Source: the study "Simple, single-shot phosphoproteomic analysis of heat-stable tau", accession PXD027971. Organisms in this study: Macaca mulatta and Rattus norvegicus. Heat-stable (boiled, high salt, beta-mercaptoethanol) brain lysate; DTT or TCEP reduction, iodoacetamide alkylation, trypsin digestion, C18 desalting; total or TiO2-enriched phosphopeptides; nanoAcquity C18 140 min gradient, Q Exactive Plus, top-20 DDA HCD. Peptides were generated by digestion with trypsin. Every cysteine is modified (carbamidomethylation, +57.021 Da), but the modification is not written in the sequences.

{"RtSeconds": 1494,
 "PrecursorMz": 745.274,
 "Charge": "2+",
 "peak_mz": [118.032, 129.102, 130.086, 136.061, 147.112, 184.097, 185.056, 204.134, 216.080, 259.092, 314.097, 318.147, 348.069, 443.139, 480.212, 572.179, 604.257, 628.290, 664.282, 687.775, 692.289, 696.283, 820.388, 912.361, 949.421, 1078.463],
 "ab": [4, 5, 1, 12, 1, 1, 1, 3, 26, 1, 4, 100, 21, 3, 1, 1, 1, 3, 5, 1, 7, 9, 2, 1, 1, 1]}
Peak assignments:
mz,ion
147.112,y1
204.134,y2
480.212,y4
692.289,y6
820.388,y7
949.421,y8
1078.463,y9
604.257,y10 2+
129.102,y1-H2O
130.086,y1-NH3
628.290,y6-CH4SO
185.056,b2-H3PO4
314.097,b3-H3PO4
443.139,b4-H3PO4
572.179,b5-H3PO4
912.361,b8-H3PO4
696.283,p-H3PO4 2+
Call: S(ph)DEEEKPDM(ox)EGK 0.99
Matched intensity: 22%
Stretches of unproven order: S1-D2, P7-D8, M9-E10